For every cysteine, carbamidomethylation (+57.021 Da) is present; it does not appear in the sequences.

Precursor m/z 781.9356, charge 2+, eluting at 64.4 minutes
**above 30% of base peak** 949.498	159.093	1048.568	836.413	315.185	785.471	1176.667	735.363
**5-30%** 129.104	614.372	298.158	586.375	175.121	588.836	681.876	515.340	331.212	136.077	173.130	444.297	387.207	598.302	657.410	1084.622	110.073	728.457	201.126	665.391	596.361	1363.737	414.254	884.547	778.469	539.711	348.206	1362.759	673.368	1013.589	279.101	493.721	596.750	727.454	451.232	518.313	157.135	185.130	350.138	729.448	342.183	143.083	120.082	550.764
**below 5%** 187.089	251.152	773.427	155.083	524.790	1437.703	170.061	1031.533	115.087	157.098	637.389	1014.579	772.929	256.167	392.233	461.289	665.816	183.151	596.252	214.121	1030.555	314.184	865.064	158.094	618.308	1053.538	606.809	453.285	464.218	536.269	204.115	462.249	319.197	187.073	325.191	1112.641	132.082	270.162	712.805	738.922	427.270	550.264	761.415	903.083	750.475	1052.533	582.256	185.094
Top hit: HN[+0.9840]LIAEVGAAAALGVR (confidence 98%)
Molecular formula: C68H115N21O21; Theoretical neutral mass: 1561.8576 Da; Share of listed intensity explained: 20%; Source protein: Xaa-Arg dipeptidase (PM20D2, Q8IYS1); Measured neutral mass: 1561.857 Da; Order not shown by the fragments: H1-I4, G14-V15
Assigned peaks:
immonium H	110.073
y1-NH3+	158.094
y1+	175.121
y3-NH3+	314.184
y3+	331.212
y4-NH3+	427.270
y4+	444.297
y5+	515.340
y6+	586.375
y7+	657.410
y8+	728.457
precursor-NH3++	773.427
y9+	785.471
y10+	884.547
y11+	1013.589
b11-NH3+	1031.533
y12+	1084.622

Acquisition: The sample was obtained from Homo sapiens. The experiment used HCD for fragmentation.